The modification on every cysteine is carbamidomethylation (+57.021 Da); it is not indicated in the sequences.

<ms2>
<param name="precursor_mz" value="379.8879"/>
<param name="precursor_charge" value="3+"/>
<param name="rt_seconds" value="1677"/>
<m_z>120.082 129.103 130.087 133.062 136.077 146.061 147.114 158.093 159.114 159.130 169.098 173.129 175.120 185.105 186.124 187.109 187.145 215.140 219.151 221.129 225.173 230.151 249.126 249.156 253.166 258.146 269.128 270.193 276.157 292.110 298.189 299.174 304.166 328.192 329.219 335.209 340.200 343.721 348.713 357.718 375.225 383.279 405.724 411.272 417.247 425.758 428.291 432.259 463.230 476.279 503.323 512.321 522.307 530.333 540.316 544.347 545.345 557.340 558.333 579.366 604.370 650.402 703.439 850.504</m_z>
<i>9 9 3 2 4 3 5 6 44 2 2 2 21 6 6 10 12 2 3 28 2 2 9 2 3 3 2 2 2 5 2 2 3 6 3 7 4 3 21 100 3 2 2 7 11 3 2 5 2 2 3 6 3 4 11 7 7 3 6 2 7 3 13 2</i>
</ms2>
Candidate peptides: {"SVTFVTKVEK": 0.99}
Elemental formula: C52H88N12O16 | Calculated monoisotopic mass: 1136.6441 Da | Bond coverage: 8 of 9 | Stretches of unproven order: S1-V2
Explained peaks: 147.11 [y1+] | 276.16 [y2+] | 375.23 [y3+] | 503.32 [y4+] | 604.37 [y5+] | 703.44 [y6+] | 850.50 [y7+] | 425.76 [y7++] | 476.28 [y8++] | 187.11 [b2+] | 129.10 [y1-H2O+] | 130.09 [y1-NH3+] | 258.15 [y2-H2O+] | 417.25 [y7-NH3++] | 169.10 [b2-H2O+] | 159.11 [a2+] | 329.22 [int. VTK] | 428.29 [int. VTKV] | 120.08 [imm. F]

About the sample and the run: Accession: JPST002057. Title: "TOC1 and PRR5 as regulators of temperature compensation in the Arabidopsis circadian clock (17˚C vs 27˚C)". Origin (species): Arabidopsis thaliana. The sample was digested using trypsin. The peptide ions were fragmented by HCD; the mass spectrometer was Orbitrap Exploris 480.